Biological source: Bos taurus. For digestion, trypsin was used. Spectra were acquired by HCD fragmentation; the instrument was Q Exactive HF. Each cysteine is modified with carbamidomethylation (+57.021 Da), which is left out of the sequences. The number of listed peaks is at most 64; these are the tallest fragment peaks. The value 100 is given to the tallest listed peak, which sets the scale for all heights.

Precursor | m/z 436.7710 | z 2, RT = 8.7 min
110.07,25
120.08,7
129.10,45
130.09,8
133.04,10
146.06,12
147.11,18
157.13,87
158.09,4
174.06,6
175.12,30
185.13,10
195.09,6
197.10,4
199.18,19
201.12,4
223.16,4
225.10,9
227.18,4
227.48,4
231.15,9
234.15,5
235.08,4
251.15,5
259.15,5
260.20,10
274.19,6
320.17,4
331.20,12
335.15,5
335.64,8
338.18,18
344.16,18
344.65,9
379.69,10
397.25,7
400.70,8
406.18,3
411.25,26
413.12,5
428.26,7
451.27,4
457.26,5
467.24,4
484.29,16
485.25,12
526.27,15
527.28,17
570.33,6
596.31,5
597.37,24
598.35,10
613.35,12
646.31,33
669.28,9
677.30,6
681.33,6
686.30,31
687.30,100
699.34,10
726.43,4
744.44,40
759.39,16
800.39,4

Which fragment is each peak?
147.11,y1 +K
260.20,y2 +I
397.25,y3 +H
484.29,y4 +S
597.37,y5 +I
744.44,y6 +F
613.35,b5
726.43,b6 +I
129.10,y1-H2O
130.09,y1-NH3
259.15,b2-NH3
596.31,b5-NH3
428.26,precursor-NH3++
320.17,int. ISH-H2O
338.18,int. ISH
451.27,int. ISHI
485.25,int. FISH
110.07,Imm-H
120.08,Imm-F

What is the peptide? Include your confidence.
{"KFISHIK": 0.99}